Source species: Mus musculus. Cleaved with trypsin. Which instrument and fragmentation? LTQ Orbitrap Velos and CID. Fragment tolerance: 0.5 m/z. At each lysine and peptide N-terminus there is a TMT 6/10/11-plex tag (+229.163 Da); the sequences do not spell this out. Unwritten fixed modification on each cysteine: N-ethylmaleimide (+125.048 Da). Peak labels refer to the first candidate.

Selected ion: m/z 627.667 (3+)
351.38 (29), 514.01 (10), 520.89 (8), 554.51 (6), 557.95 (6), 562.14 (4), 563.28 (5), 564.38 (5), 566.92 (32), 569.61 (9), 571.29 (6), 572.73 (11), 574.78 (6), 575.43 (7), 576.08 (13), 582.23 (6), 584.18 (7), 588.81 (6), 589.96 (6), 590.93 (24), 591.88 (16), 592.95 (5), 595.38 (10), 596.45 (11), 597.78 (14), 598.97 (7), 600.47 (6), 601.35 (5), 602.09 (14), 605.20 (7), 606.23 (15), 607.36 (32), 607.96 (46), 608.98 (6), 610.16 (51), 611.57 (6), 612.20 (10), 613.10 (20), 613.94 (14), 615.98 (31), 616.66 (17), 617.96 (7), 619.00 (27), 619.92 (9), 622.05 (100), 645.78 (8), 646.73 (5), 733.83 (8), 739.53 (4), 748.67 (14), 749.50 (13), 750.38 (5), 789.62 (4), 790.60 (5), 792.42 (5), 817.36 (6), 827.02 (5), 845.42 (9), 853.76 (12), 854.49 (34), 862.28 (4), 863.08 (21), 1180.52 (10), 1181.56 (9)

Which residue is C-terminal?
The residue is arginine (R).

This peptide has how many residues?
The peptide has 14 residues.

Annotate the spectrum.
y5++ = 351.38; y10++ = 566.92; b9++ = 590.93; p-H2O+++ = 622.05; b11++ = 733.83; y13++ = 748.67; b13-NH3++ or b13-H2O++ = 845.42; b13++ = 853.76; b9+ = 1180.52; b9+ 13C = 1181.56

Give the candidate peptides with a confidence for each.
RFSEGTSADREIQR
Posterior probability: 90%

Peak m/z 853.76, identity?
At m/z 853.76 the ion is b13++, which denotes the first 13 residues (RFSEGTSADREIQ), charge 2+.

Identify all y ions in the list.
y5, y10 and y13.

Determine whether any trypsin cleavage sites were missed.
n = 2; after R1 and R10.

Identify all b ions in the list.
b9, b11 and b13.